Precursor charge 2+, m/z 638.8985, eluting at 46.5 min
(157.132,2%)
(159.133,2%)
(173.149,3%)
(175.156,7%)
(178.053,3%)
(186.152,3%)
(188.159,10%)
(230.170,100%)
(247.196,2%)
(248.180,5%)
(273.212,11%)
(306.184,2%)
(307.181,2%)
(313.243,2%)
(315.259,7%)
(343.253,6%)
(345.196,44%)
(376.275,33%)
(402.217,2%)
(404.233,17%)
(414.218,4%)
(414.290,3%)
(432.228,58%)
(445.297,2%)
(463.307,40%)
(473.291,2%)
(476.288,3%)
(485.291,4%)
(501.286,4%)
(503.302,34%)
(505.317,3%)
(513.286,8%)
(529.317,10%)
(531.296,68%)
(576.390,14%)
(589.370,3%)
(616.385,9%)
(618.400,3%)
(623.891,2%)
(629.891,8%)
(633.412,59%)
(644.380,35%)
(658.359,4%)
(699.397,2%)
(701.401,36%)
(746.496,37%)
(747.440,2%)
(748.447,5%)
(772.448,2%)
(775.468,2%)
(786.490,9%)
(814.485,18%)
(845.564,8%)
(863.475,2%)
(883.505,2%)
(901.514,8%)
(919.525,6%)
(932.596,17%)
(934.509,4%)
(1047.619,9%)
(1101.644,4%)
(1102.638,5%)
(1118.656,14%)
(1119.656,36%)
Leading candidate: (tmt)-DSVIGLSK(tmt) (very strong, 99%)
Mass error: +1.6 ppm; Share of listed intensity explained: 77%; Observed mass: 1275.782 Da
Fragment assignments: 230.170 is intact tag | 531.296 is b3 | 633.412 is y4 | 432.228 is b2 | 345.196 is b1 | 463.307 is y2 | 746.496 is y5 | 701.401 is b5 | 644.380 is b4 | 503.302 is a3 | 376.275 is y1 | 814.485 is b6 | 404.233 is a2 | 932.596 is y7 | 576.390 is y3 | 616.385 is y4-NH3 | 786.490 is a6 | 845.564 is y6 | 901.514 is b7 | 629.891 is parent-H2O^2+ | 513.286 is b3-H2O | 414.218 is b2-H2O | 445.297 is y2-H2O | 883.505 is b7-H2O

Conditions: The proteins were cleaved with trypsin.